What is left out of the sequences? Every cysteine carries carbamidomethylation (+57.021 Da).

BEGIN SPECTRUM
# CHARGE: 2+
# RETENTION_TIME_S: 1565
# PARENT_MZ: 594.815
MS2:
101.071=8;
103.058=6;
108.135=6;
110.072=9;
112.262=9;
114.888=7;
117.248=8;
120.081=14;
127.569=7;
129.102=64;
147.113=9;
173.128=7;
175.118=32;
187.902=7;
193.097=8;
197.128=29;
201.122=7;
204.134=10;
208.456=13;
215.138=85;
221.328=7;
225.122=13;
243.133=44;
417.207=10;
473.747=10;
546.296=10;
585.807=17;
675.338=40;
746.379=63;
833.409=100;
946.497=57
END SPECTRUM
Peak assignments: y1 +R at 175.118, y4 +ENK at 546.296, y5 +E at 675.338, y6 +A at 746.379, y7 +S at 833.409, y7^2 at 417.207, y8 +L at 946.497, y8^2 at 473.747, b2 +EL at 243.133, b2-18 at 225.122, a2 at 215.138, prec-18^2 at 585.807, int. LS-28 at 173.128, int. LS at 201.122
Possible peptides:
* ELLSAEENKR - 0.99
Modified residues: none | Calculated mass: 1187.6146 Da | Matched intensity: 69% | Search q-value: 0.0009 | Protein: SAFB-like transcription modulator (SLTM, Q9NWH9) | Taxon: Homo sapiens

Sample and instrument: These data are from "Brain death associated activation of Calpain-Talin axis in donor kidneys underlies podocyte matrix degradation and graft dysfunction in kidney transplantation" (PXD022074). In terms of species, the sample is from Homo sapiens. Experimental condition: run type: fraction series; material: kidney cortex biopsy, pooled; fraction: gel slice 06. Enzyme used for proteolysis: trypsin. Instrument used: Q Exactive HF.